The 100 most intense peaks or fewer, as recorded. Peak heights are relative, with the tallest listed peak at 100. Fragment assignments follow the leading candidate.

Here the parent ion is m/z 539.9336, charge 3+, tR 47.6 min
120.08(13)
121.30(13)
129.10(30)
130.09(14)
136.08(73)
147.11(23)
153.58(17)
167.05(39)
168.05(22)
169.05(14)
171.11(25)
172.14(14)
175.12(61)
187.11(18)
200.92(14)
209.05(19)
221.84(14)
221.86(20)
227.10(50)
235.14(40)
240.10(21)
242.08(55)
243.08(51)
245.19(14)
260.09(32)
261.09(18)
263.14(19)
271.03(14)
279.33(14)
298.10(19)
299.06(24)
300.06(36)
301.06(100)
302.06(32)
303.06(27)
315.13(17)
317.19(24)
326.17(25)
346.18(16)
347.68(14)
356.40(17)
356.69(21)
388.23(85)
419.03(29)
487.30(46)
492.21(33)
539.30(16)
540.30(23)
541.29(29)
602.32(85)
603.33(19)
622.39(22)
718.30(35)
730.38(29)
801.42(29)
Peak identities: 175.12 [y1]; 317.19 [y3]; 388.23 [y4]; 487.30 [y5]; 602.32 [y6]; 730.38 [y7]; 801.42 [y8]; 263.14 [b2]; 492.21 [b4]; 718.30 [b6]; 356.69 [y7-H2O 2+]; 235.14 [a2]; 171.11 [internal VA]; 227.10 [internal PE]; 315.13 [internal AQD]; 326.17 [internal PEV]; 136.08 [imm(Y)]; 603.33 [y6 13C]
Candidate sequences:
* YVNDPEVAQDVAAAR | 99%
Chemical formula: C69H108N20O25
Calculated mass: 1616.7794 Da
Mass error: -0.3 ppm
Share of listed intensity explained: 44%
Source protein: DUF547 domain-containing protein (NITMOv2_1014, A0A0K2G905)
Position in protein: 243-257
Protein's organism: Nitrospira moscoviensis
Residues whose order the peaks leave open: Y1-V2, N3-D4, P5-E6

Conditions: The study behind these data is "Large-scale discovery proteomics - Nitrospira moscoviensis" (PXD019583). Taxon: Nitrospira moscoviensis. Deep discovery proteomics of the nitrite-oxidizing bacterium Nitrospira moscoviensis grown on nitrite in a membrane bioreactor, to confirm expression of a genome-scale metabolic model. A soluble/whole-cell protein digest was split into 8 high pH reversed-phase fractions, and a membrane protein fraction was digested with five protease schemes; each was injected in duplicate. The sample: run type: fraction series; strain: M-1; genome: NZ_CP011801.1; material: cells; medium: NOB mineral salts medium with nitrite; setting: membrane bioreactor, steady state; extract: soluble protein fraction, high pH reversed-phase fractionated; fraction: high pH fraction 2. The proteins were cleaved with trypsin. MS instrument: Q Exactive.